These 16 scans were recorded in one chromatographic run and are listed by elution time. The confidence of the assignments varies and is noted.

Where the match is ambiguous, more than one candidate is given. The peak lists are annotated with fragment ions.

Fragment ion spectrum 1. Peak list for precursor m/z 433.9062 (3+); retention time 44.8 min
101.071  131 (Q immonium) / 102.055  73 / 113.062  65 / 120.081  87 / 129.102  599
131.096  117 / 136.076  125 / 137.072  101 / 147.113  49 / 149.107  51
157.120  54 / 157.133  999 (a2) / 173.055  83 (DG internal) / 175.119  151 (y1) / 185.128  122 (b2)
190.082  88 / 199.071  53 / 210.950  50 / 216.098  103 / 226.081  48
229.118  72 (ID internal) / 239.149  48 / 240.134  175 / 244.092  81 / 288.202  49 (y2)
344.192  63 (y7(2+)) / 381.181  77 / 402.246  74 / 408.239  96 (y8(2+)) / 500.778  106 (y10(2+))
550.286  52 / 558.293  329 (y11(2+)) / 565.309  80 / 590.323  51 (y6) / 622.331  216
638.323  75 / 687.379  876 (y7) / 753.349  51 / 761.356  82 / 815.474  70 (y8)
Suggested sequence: AIDGQKPGTSGLR, 99%
Theoretical neutral mass: 1298.6943 Da; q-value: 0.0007; From protein: phosphoglucomutase (alpha-D-glucose-1,6-bisphosphate-dependent) (LOC112293410, A9RE43)

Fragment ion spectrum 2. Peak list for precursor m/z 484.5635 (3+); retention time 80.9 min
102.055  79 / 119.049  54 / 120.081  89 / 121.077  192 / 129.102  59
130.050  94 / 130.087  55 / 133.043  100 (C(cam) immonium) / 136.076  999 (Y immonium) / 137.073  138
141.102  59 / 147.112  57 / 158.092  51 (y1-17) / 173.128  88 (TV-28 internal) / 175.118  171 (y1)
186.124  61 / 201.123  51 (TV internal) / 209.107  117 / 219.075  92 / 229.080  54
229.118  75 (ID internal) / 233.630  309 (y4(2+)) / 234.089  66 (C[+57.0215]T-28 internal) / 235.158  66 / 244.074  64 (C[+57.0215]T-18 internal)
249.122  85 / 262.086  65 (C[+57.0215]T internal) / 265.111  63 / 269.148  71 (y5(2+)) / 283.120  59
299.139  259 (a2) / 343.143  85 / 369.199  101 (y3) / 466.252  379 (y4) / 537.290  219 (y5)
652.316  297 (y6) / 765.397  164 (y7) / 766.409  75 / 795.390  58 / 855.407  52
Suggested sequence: YYC[+57.0215]TVIDAPGHR, 99%
Theoretical neutral mass: 1450.6663 Da; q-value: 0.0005

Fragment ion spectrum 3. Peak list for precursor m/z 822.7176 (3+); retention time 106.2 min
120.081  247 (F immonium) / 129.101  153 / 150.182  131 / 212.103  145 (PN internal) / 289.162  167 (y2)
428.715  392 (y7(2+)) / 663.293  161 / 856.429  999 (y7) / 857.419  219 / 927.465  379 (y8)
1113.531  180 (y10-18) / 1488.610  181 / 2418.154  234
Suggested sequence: KYGQDATNVGDEGGFAPNIQDNR, 60%

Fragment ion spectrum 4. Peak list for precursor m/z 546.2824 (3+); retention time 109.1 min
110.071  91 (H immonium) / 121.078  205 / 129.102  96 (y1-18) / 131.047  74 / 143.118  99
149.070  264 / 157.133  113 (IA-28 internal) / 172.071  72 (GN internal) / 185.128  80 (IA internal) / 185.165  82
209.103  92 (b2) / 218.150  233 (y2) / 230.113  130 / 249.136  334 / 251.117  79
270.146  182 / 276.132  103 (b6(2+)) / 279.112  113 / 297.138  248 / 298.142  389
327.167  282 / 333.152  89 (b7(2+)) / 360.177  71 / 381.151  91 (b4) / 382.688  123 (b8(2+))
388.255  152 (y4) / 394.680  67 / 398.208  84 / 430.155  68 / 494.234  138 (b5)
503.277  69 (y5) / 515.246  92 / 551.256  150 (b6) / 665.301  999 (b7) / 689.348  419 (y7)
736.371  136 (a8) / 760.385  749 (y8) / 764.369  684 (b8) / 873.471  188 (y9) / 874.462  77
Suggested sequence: HAGDLGNVIAGEDGIAK, 99%
Theoretical neutral mass: 1635.8216 Da; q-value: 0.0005; From protein: Superoxide dismutase [Cu-Zn] (LOC112276758, A9RN26)

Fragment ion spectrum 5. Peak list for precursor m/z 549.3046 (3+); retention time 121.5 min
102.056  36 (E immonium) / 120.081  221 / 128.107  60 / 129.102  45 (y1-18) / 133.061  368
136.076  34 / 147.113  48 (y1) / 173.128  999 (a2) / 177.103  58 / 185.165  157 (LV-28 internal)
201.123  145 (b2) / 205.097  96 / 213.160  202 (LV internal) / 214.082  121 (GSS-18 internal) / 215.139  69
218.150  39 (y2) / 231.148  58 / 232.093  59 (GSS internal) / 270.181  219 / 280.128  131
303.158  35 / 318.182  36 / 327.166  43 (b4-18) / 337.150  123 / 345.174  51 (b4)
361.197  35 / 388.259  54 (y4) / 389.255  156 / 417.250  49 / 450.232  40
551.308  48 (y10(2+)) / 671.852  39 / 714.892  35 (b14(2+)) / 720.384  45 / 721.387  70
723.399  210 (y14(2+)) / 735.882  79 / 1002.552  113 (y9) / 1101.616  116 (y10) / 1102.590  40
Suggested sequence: SIGSSLVEEDKIGLAK, 90%
Theoretical neutral mass: 1644.8934 Da; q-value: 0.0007; From protein: Phosphoglycerate kinase (LOC112289575, A9S8R3)

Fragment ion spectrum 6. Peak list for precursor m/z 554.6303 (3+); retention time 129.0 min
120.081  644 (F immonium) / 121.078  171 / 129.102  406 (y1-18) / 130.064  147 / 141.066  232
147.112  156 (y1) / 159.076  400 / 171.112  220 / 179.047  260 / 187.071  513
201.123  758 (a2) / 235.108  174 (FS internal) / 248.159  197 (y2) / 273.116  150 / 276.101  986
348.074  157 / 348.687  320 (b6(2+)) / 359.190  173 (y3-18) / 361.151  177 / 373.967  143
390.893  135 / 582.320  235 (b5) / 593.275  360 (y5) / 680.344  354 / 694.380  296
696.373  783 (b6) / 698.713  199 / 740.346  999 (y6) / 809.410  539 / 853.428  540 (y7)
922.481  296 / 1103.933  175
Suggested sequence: DIKPQNIIFSEETK, 99%
Theoretical neutral mass: 1660.8672 Da; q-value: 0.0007; From protein: non-specific serine/threonine protein kinase (LOC112278003, A0A2K1IBV3)

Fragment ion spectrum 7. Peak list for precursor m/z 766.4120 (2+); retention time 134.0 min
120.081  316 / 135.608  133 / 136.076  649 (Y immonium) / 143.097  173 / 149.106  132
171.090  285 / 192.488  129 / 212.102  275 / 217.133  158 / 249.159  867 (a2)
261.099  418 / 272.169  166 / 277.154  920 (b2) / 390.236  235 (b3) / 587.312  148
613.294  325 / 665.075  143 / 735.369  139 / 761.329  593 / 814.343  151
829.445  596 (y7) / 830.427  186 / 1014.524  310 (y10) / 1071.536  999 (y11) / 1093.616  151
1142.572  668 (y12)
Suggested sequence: YLIAGGGAPEIEVSR, 90%
Theoretical neutral mass: 1530.8042 Da; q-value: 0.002

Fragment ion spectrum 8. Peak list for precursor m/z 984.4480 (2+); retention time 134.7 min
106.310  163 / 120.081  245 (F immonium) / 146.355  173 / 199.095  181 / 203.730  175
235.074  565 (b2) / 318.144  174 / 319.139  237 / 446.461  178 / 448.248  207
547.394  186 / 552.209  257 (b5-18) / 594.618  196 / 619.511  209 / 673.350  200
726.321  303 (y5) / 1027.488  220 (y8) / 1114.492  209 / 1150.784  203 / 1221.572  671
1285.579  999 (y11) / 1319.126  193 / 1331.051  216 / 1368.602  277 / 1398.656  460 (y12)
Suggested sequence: M[+15.9949]SSTFIGNSTSIQEM[+15.9949]FR, 90%
Theoretical neutral mass: 1966.8765 Da; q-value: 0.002

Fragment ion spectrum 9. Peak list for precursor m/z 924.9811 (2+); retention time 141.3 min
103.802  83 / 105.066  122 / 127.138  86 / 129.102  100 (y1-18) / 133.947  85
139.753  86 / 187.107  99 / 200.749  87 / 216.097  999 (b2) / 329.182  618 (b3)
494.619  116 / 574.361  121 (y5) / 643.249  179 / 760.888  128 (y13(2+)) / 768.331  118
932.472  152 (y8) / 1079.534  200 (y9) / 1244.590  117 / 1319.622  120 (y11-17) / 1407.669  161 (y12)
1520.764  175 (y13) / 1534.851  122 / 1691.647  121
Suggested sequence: SQILAQEFGWDKDLAK, 90%
Theoretical neutral mass: 1847.9418 Da; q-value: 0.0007

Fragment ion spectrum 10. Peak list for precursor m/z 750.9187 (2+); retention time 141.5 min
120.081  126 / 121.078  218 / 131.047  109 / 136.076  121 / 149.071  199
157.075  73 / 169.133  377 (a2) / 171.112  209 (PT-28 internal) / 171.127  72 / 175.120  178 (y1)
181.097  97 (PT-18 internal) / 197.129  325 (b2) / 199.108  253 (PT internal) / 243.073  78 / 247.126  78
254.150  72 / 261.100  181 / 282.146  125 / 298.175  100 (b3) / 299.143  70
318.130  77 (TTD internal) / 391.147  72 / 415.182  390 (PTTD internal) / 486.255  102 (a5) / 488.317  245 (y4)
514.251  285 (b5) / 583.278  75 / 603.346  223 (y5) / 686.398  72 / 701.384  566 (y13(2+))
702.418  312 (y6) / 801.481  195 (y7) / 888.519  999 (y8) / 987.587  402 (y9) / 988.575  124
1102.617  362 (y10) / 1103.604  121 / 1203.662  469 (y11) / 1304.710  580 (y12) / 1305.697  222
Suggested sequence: VPTTDVSVVDLTVR, 99%
Theoretical neutral mass: 1499.8195 Da; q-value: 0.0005

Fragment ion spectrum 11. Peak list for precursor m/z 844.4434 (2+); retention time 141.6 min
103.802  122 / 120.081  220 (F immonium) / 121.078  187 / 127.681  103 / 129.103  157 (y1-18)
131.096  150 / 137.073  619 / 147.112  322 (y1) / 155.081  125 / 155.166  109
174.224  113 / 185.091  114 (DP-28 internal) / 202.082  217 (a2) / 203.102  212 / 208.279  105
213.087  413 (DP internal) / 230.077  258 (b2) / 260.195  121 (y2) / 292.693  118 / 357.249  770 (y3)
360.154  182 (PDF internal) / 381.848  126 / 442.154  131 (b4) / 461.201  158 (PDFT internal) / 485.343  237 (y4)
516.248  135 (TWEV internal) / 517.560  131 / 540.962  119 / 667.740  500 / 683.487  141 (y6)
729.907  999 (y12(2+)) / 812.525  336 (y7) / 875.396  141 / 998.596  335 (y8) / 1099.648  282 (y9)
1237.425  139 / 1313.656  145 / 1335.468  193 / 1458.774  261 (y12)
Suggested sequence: NDPDFTWEVVKPLK, 99%
Theoretical neutral mass: 1686.8617 Da; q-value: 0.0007

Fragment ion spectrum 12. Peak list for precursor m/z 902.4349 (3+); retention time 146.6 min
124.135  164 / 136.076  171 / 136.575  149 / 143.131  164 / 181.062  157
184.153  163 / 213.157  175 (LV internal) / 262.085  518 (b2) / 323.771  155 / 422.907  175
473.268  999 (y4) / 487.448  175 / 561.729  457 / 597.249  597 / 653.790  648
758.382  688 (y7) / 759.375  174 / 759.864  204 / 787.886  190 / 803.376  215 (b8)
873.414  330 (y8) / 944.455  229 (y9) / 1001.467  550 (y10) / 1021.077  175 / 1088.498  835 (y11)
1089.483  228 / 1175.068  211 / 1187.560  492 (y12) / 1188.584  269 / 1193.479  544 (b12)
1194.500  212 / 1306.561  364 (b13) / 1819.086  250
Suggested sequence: NM[+15.9949]ITGAAQM[+15.9949]DGAILVVSGADGPMPQTK, 90%
Theoretical neutral mass: 2704.2870 Da; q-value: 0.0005; From protein: Elongation factor Tu (LOC112286856, A0A2K1LBF5)

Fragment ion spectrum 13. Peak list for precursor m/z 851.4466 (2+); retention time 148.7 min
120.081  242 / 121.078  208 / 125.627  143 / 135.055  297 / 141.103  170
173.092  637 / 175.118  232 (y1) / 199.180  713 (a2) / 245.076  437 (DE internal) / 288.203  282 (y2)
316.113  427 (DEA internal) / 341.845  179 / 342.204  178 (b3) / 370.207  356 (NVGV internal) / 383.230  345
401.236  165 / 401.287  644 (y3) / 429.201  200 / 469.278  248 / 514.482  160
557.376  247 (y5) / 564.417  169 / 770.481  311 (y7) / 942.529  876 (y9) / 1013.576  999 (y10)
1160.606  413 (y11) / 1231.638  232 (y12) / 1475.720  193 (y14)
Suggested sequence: LLDEAM[+15.9949]AGDNVGVLLR, 99%
Theoretical neutral mass: 1700.8767 Da; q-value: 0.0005

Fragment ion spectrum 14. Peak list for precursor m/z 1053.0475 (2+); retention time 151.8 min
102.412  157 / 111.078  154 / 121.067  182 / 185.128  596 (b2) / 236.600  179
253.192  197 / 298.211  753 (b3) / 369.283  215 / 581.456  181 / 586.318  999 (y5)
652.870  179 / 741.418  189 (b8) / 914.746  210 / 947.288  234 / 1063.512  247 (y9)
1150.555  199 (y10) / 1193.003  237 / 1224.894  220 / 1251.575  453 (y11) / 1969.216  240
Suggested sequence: LALVTGGEITSTFNDPENVK, 90%
Theoretical neutral mass: 2104.0688 Da; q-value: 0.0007

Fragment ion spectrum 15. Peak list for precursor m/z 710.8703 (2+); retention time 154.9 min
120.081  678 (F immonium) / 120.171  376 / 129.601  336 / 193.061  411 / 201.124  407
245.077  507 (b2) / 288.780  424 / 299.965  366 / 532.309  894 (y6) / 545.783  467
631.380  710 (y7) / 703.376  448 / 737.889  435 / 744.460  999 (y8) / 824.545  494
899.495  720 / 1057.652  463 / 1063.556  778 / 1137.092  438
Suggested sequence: EDIDGFLVGGASLK, 90%
Theoretical neutral mass: 1419.7246 Da; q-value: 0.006

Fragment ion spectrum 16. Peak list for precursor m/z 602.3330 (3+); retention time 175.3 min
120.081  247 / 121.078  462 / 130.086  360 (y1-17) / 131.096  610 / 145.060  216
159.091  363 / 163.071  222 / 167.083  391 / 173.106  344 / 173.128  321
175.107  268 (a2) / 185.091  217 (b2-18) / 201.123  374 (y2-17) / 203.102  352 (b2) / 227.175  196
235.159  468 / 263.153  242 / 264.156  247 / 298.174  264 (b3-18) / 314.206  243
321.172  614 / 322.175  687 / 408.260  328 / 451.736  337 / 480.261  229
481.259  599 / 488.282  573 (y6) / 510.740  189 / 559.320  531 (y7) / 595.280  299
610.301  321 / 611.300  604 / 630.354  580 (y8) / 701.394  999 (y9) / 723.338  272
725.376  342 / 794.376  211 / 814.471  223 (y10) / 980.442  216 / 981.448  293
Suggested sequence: TTLTAALTM[+15.9949]ALAAAGGGVAK, 90%
Theoretical neutral mass: 1803.9764 Da; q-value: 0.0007; From protein: Elongation factor Tu (LOC112286856, A0A2K1LBF5)

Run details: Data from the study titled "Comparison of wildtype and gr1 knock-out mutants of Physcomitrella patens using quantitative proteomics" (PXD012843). Biological source: Physcomitrium patens. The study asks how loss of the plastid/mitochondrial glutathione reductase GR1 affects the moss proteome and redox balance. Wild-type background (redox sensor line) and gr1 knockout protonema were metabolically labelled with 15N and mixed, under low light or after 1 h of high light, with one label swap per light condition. 15N metabolic labelling of protonema, mill homogenisation, SDS extraction, FASP tryptic digestion; nanoLC C18 50 cm gradient on Q Exactive Plus, positive mode, top-12 HCD data-dependent acquisition. Conditions of this sample: material: protonema; treatment: high light; time: 1 h; mixed genotypes: wild type background (plastid roGFP2 sensor line) and gr1 knockout. Proteins were cut into peptides with trypsin. Fragmentation technique: HCD.